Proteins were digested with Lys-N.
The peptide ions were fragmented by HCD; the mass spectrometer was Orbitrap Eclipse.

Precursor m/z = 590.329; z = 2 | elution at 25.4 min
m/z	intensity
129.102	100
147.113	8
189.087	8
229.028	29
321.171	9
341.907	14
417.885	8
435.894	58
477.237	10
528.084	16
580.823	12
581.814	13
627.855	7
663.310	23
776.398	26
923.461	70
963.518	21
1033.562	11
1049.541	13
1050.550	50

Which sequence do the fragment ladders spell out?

Precursor m/z = 590.329, charge = 2+, neutral mass = 1178.643 Da.

y series (read from the C-terminus; start 19.018, water plus a proton):
y1 147.113: +128.095 = K
y 477.237: +330.124 = residues left unassigned
y 663.310: +186.073 = W
y 776.398: +113.088 = L/I
y 923.461: +147.063 = F
MH+ - last y ion: 256.19 = possibly K + K

That gives {256.19}FLW{330.124}K; these steps do not settle the rest. L stands for leucine or isoleucine, which have the same mass.

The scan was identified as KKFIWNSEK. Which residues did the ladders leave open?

- KK: calculated 256.190, observed 256.19
- NSE: calculated 330.118, observed 330.124
The peptide's calculated mass is 1178.645 Da.

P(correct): 99%
Ions assigned: 129.10 y1-18, 147.11 y1, 477.24 y4, 581.81 p-17^2, 663.31 y5, 776.40 y6, 923.46 y7, 1033.56 b8